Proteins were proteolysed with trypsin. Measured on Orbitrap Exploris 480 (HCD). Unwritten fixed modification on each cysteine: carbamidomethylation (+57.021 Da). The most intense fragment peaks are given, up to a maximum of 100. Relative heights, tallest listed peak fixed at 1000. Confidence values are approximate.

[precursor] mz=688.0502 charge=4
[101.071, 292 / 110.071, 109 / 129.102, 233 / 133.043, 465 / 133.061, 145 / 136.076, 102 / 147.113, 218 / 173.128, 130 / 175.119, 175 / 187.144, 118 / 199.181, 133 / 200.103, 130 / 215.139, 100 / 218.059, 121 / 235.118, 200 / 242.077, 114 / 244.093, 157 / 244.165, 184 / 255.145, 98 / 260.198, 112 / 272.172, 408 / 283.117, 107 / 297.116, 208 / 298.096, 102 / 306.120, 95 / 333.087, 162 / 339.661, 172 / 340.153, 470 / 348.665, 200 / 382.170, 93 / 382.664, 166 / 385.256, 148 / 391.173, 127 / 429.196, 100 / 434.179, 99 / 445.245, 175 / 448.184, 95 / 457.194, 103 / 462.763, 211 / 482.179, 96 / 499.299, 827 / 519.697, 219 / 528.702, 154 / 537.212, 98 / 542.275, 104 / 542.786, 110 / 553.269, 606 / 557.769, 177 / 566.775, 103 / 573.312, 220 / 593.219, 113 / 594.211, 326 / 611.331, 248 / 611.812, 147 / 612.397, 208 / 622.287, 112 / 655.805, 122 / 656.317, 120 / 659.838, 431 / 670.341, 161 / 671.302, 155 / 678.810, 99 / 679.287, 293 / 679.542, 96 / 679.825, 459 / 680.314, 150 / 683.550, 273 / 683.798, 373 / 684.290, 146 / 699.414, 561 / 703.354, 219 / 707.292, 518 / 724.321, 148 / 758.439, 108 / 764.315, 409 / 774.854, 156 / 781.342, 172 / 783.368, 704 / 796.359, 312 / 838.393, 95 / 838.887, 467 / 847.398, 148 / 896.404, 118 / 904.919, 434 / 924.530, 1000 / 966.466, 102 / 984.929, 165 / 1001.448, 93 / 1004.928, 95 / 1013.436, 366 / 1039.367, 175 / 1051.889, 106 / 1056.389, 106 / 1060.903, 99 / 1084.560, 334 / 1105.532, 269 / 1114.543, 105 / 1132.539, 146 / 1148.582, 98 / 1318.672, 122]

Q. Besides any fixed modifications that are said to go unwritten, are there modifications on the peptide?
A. The answer is no.

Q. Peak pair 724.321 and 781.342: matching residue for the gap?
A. That is a gap of 57.021, so it matches glycine (G) (residue mass 57.021).

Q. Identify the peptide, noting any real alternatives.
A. QANHCIGCDQCSPHCPQSINIPR 99%

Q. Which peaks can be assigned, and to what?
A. [(175.119, "y1 +R"), (272.172, "y2 +P"), (385.256, "y3 +I"), (499.299, "y4 +N"), (699.414, "y6 +SI"), (924.530, "y8 +PQ"), (462.763, "y8++"), (1084.560, "y9 +C"), (542.786, "y9++"), (1318.672, "y11 +PH"), (659.838, "y11++"), (703.354, "y12++ +S"), (783.368, "y13++ +C"), (847.398, "y14++ +Q"), (904.919, "y15++ +D"), (984.929, "y16++ +C"), (1013.436, "y17++ +G"), (200.103, "b2 +QA"), (306.120, "b5++ +NHC"), (724.321, "b6 +I"), (781.342, "b7 +G"), (391.173, "b7++"), (1056.389, "b9 +CD"), (528.702, "b9++"), (255.145, "y2-NH3"), (774.854, "y13-NH3++"), (838.393, "y14-H2O++"), (838.887, "y14-NH3++"), (896.404, "y15-NH3++"), (1004.928, "y17-NH3++"), (297.116, "b3-NH3"), (434.179, "b4-NH3"), (593.219, "b5-H2O"), (594.211, "b5-NH3"), (707.292, "b6-NH3"), (764.315, "b7-NH3"), (382.170, "b7-H2O++"), (382.664, "b7-NH3++"), (1039.367, "b9-NH3"), (519.697, "b9-H2O++"), (1060.903, "b18-NH3++"), (101.071, "a1"), (683.550, "precursor-H2O++++"), (683.798, "precursor-NH3++++"), (218.059, "internal GC"), (235.118, "internal PH"), (244.093, "internal DQ"), (298.096, "internal HC"), (333.087, "internal GCD"), (482.179, "internal CSPH"), (110.071, "immonium H"), (133.043, "immonium C(cam)")]